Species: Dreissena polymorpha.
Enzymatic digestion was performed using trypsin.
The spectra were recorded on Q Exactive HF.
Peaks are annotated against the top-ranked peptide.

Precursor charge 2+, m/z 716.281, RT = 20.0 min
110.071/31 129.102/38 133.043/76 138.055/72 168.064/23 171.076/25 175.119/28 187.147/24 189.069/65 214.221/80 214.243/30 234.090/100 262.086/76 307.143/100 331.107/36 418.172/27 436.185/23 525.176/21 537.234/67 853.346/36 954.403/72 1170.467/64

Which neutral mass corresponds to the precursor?
Computed: 1430.547 Da. Method: (m/z − 1.00728) × 2.

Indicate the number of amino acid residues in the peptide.
The peptide is 12 residues long.

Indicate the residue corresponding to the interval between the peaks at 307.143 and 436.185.
The match is glutamate (E): gap 129.042, residue mass 129.043.

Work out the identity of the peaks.
307.143 [y2], 436.185 [y3], 537.234 [y4], 853.346 [y7], 954.403 [y8], 1170.467 [y10], 262.086 [b2], 129.102 [y1-H2O], 418.172 [y3-H2O], 331.107 [b3-H2O], 133.043 [a1], 234.090 [a2]

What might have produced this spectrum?
1. C(+57.02)TSETGC(+57.02)VTEC(+57.02)K, probability 99%

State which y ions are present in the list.
y2, y3, y4, y7, y8 and y10.

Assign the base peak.
Peak at m/z 234.090, assigned a2: the first 2 residues (CT), charge 1+, minus CO.